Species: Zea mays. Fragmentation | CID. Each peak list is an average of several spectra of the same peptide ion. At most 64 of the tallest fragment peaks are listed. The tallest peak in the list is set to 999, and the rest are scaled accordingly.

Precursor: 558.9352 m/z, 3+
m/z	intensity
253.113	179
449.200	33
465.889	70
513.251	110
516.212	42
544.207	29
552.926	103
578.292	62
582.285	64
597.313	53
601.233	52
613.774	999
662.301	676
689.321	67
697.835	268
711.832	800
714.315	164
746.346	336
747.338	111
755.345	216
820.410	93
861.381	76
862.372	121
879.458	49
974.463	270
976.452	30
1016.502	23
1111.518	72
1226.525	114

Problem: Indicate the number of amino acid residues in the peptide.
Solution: 15 residues.

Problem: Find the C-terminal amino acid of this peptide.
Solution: Residue: phenylalanine (F).

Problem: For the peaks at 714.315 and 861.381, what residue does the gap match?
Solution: The interval measures 147.066 and matches phenylalanine (F), residue mass 147.068.

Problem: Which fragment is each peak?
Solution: y2 +SF = 253.11, b5 = 544.21, b6 +G = 601.23, b7 +I = 714.32, b8 +F = 861.38, b9 +L = 974.46, b10 +H = 1111.52, b11 +D = 1226.53, b11²⁺ = 613.77, b12²⁺ +P = 662.30, b13²⁺ +V = 711.83, b14²⁺ +S = 755.35, b14-H2O²⁺ = 746.35, a5 = 516.21, prec-H2O³⁺ = 552.93

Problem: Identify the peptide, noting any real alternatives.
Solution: SDGFHGIFLHDPVSF
Conf.: 99%